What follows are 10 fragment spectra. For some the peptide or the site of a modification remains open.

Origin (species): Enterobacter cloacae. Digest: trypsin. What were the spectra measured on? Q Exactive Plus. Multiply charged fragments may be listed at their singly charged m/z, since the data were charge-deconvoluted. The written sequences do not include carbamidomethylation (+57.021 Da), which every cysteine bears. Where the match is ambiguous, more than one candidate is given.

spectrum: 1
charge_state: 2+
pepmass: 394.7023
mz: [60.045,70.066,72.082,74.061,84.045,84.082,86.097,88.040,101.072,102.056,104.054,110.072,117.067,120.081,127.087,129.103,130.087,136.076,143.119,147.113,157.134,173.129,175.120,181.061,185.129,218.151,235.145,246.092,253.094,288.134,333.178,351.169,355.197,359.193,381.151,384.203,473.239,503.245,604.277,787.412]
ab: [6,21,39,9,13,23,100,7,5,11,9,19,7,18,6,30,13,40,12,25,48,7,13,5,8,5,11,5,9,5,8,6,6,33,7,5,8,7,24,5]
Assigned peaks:
- y1, 147.113
- y3, 359.193
- y4, 473.239
- y5, 604.277
- b2, 185.129
- y1-18, 129.103
- y1-17, 130.087
- a2, 157.134
- internal-MN, 246.092
- immonium P, 70.066
- immonium K-17, 84.082
- immonium L/I, 86.097
- immonium D, 88.040
- immonium M, 104.054
Candidate: ALMNPDK
Match confidence: likely, 65%
Alternatives: none of these - unlikely, 35%
Measured neutral mass: 787.390 Da

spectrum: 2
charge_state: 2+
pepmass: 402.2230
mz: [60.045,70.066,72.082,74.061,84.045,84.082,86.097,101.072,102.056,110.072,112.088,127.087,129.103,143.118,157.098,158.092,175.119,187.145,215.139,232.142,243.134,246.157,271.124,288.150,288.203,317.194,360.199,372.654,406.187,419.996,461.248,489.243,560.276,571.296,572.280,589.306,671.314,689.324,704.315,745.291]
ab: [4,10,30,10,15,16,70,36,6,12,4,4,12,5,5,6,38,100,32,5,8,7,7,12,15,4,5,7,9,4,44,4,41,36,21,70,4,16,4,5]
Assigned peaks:
- y1, 175.119
- y2, 246.157
- y3, 317.194
- y5, 461.248
- y6, 589.306
- b2, 215.139
- y1-17, 158.092
- y6-18, 571.296
- y6-17, 572.280
- a1, 74.061
- a2, 187.145
- immonium S, 60.045
- immonium Q-17, 84.045
- immonium L/I, 86.097
- immonium Q, 101.072
- immonium R-17, 112.088
Candidate: TLQGSAAR
Match confidence: probable, 85%
Alternatives: none of these - unlikely, 15%
Monoisotopic mass: 802.4297 Da
Precursor mass error: +2.2 ppm
Measured neutral mass: 802.431 Da

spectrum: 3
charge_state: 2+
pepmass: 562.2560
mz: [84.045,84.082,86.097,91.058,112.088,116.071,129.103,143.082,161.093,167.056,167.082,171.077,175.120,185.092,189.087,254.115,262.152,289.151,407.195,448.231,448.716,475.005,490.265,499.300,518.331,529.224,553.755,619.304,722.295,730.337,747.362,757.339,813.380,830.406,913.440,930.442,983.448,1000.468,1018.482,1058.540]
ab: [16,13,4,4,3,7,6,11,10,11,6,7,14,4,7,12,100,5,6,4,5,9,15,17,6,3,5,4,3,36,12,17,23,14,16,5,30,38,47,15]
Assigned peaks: -
Candidate: unidentified
Measured neutral mass: 1122.497 Da

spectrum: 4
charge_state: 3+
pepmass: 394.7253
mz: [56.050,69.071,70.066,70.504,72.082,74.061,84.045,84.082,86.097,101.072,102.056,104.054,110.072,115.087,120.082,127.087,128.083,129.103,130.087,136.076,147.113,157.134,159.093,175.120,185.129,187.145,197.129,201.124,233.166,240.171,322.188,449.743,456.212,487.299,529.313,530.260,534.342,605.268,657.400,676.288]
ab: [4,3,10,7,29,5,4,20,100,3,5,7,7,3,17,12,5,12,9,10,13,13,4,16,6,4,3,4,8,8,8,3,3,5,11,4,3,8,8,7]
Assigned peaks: -
Candidate: no peptide assigned
Measured neutral mass: 1181.154 Da

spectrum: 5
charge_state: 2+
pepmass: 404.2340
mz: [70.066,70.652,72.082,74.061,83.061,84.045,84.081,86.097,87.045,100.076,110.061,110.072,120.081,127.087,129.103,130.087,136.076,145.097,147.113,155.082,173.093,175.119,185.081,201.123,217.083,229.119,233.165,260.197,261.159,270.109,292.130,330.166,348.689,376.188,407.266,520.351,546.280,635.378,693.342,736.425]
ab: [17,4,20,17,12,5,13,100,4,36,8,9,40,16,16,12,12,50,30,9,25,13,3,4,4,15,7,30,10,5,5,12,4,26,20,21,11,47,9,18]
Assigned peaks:
- y1, 147.113
- y2, 260.197
- y3, 407.266
- y4, 520.351
- y5, 635.378
- y6, 736.425
- b2, 173.093
- y1-18, 129.103
- y1-17, 130.087
- b2-18, 155.082
- b3-18, 270.109
- a2, 145.097
- internal-DL-28, 201.123
- internal-TD, 217.083
- internal-DL, 229.119
- internal-LF-28, 233.165
- internal-LF, 261.159
- internal-TDL, 330.166
- internal-DLF, 376.188
- immonium T, 74.061
- immonium K-17, 84.081
- immonium L/I, 86.097
- immonium F, 120.081
Candidate: ATDLFLK
Match confidence: confident, 98%
Monoisotopic mass: 806.4538 Da
Precursor mass error: -0.4 ppm
Measured neutral mass: 806.453 Da

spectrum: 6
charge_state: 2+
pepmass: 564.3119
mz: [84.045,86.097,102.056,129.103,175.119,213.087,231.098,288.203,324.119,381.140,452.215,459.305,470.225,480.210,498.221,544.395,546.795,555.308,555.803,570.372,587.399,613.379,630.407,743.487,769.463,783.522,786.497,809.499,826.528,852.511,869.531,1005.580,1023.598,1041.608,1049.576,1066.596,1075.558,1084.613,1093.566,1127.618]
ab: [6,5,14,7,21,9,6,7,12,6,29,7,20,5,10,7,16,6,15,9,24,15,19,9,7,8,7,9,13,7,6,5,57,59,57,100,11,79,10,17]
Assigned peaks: -
Candidate: none found
Measured neutral mass: 1126.609 Da

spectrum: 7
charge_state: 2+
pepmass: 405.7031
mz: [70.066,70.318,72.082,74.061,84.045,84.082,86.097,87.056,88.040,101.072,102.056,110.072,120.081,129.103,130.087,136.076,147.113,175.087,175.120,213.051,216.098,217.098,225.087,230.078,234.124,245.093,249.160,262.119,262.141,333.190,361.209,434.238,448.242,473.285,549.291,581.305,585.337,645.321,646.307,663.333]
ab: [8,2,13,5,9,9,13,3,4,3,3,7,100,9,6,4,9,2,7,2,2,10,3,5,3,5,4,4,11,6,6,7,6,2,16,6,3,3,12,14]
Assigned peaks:
- y1, 147.113
- y2, 262.141
- y3, 361.209
- y4, 448.242
- y5, 549.291
- y6, 663.333
- b2, 262.119
- y1-18, 129.103
- y1-17, 130.087
- y6-18, 645.321
- y6-17, 646.307
- b2-17, 245.093
- a2, 234.124
- internal-NT, 216.098
- immonium V, 72.082
- immonium T, 74.061
- immonium K-17, 84.082
- immonium N, 87.056
- immonium D, 88.040
- immonium F, 120.081
Candidate: FNTSVDK
Match confidence: probable, 95%
Monoisotopic mass: 809.3919 Da
Precursor mass error: -0.4 ppm
Source protein: D-amino acid dehydrogenase (dadA, A0A144I0I5)
Measured neutral mass: 809.392 Da

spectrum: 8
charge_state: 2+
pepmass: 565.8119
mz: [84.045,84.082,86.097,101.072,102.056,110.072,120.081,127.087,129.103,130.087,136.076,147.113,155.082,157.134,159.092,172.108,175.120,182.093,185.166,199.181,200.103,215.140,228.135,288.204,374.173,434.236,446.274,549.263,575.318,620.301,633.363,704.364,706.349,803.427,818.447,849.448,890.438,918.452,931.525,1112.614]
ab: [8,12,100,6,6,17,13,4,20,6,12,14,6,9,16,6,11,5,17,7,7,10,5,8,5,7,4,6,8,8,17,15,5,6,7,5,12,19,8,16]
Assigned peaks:
- y1, 147.113
- y5, 633.363
- y7, 818.447
- y8, 931.525
- b2, 200.103
- y1-18, 129.103
- y1-17, 130.087
- b2-18, 182.093
- b7-18, 706.349
- a1, 101.072
- a2, 172.108
- internal-LN, 228.135
- internal-PEF, 374.173
- immonium E-18, 84.045
- immonium K-17, 84.082
- immonium L/I, 86.097
- immonium E, 102.056
- immonium F, 120.081
Candidate: QALNAPEFLK
Match confidence: likely, 70%
Alternatives: none of these - unlikely, 30%
Measured neutral mass: 1129.609 Da

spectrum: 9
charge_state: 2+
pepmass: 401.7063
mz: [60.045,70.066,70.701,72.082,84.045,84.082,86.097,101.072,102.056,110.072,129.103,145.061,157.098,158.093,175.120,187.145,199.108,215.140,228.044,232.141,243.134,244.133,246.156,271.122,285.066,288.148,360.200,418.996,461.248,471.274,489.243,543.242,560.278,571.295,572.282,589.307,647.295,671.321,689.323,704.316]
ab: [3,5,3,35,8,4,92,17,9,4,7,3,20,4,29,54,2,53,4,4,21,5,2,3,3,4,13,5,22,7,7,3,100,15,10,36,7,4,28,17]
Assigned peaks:
- y1, 175.120
- y2, 232.141
- y3, 360.200
- y4, 489.243
- y5, 560.278
- y6, 689.323
- b2, 243.134
- y1-17, 158.093
- a2, 215.140
- immonium E-18, 84.045
- immonium L/I, 86.097
- immonium Q, 101.072
- immonium E, 102.056
Candidate: LEAEQGR
Match confidence: probable, 95%
Monoisotopic mass: 801.3981 Da
Precursor mass error: -0.0 ppm
Source protein: Recombination-associated protein RdgC (rdgC, A0ABD0BTH9)
Measured neutral mass: 801.398 Da

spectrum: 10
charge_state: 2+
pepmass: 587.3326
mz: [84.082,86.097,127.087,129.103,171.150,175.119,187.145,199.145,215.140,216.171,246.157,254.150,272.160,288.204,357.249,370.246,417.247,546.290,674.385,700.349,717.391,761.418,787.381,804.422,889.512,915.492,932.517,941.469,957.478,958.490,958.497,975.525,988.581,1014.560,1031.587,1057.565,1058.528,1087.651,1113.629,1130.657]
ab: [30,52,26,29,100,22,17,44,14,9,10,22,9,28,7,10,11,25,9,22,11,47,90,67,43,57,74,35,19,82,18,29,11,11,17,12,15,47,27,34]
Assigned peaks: -
Candidate: unknown
Measured neutral mass: 1172.651 Da